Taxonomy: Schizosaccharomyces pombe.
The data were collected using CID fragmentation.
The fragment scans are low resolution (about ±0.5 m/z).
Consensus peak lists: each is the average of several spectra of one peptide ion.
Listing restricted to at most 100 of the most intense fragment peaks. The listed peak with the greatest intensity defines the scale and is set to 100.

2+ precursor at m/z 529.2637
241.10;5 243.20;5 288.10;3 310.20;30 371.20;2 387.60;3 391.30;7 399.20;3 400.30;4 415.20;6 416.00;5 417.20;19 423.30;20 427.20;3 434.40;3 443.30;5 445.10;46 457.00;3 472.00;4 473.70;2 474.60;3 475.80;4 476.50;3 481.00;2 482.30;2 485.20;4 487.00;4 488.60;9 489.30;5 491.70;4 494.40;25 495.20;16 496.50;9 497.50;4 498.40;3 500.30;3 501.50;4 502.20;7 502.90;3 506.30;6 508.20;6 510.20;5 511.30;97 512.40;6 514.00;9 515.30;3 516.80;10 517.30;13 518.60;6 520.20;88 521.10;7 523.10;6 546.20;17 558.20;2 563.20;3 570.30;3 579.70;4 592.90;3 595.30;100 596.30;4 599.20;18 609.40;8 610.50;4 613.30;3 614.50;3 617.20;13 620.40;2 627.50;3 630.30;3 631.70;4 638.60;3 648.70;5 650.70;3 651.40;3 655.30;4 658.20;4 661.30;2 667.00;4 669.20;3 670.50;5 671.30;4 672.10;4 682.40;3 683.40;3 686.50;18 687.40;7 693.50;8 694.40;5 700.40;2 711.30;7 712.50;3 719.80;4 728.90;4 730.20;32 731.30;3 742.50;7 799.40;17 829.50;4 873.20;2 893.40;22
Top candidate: EEGFTALYK (0.99)
Modified residues: none
Formula: C49H72N10O16
Share of listed intensity explained: 42%
Protein match: Probable mitochondrial 2-oxodicarboxylate carrier (SPAC328.09, Q9P3T7)
Labelled peaks:
y2: 310.20
y3: 423.30
y4: 494.40
y5: 595.30
y6: 742.50
y7: 799.40
b2-H2O: 241.10
b4-H2O: 445.10
b5-H2O: 546.20
b6-H2O: 617.20
b8-H2O: 893.40
a3: 288.10
precursor-H2O^2: 520.20
y5 13C: 596.30